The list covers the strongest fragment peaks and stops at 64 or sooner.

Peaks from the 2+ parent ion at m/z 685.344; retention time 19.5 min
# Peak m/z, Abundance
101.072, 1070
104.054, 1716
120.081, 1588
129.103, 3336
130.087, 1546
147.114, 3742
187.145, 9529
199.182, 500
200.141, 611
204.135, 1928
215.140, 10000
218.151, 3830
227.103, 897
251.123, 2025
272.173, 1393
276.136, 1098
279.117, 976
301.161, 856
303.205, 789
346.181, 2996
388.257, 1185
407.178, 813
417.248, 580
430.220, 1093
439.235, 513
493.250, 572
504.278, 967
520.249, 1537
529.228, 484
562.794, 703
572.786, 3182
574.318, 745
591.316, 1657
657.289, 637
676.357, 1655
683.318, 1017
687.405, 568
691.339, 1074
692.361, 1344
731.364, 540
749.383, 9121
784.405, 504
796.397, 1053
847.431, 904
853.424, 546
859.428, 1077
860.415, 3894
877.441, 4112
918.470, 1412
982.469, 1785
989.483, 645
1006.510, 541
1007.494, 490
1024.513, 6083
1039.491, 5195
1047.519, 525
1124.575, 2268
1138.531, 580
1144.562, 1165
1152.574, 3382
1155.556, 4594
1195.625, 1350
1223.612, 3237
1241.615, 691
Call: TLMFQGTSSNVGK (0.99)
PTMs: none | Cleavages seen: 11 of 12 | Source protein: Cobyric acid synthase (cobQ, A0A8S0W8L8) | Position in protein: 216-228 | Species: Acididesulfobacillus acetoxydans | Neutral mass: 1368.673 Da | Order taken from the database: T1-L2
Annotated peaks: b2 at 215.140, a2 at 187.145, y8 at 749.383, y10 at 1024.513, y11 at 1155.556, y9 at 877.441, y9-NH3 at 860.415, y1 at 147.114, y1-H2O at 129.103, b3 at 346.181, int. MF-CO at 251.123, y2 at 204.135, Imm-M at 104.054, y6 at 591.316, Imm-F at 120.081, y1-NH3 at 130.087, y7 at 692.361, int. FQ at 276.136, y9-H2O(2+) at 430.220, y9-H2O at 859.428, Imm-Q at 101.072, int. MF at 279.117, y5 at 504.278, int. MFQ at 407.178, y3 at 303.205, y4 at 417.248, y11-NH3 at 1138.531, b4 at 493.250
Probable second peptide in the scan: FSRYELGEGLAK (2+, m/z 685.36): y2 at 218.151, y4 at 388.257, b5 at 683.318, y7 at 687.405, b7 at 853.424, b8 at 982.469, b9 at 1039.491, b10 at 1152.574, b11 at 1223.612

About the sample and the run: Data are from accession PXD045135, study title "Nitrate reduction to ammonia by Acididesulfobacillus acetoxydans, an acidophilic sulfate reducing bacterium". The sample material stems from Acididesulfobacillus acetoxydans. Recorded for this sample: strain: DSM 29876; material: cells; medium: anoxic basal medium with glycerol and yeast extract; time: mid-exponential phase; treatment: nitrate as electron acceptor (20 mM nitrate). The protease here was trypsin. MS2 spectra: HCD, acquired on Orbitrap Exploris 480.